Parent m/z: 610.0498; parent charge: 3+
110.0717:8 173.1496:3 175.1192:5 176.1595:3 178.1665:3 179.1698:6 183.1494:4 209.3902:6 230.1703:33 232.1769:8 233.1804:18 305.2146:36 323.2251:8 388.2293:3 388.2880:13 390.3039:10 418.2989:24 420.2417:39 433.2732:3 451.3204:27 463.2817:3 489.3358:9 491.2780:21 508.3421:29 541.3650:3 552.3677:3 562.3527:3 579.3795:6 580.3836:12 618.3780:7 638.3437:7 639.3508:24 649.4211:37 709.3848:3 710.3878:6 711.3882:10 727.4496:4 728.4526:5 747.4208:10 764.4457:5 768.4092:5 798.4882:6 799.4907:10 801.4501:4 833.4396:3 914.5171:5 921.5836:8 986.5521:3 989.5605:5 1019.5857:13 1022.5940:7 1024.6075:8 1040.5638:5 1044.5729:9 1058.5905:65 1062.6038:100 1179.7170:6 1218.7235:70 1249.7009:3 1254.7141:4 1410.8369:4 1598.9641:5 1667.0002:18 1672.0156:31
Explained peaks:
mz,ion
451.32,y1
552.37,y2
649.42,y3
541.37,y4^2
1410.84,y7
418.30,b1
489.34,b2
618.38,b3
747.42,b4
1179.72,b5
390.30,a1
305.21,tag ion
Candidate peptides:
* (tmtpro)-LAEEK(tmtpro)PTK(tmtpro) (99%)
Chemical formula: C64[13C]21H145N13[15N]6O23
Mass error: -0.6 ppm
Explained intensity: 20%
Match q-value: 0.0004
Species: Python bivittatus
Observed mass: 1827.128 Da
Order not fixed by the main ion series: none

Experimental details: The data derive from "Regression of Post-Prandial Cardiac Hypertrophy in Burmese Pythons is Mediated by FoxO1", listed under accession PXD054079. This sample is of Python bivittatus origin. Experimental condition: material: heart ventricle tissue; mixed: pooled feeding timepoints (TMT multiplex). The proteins were cleaved with trypsin. Spectra from Q Exactive HF-X. Where isotope peaks gave a fragment's charge, it was converted to its singly charged m/z.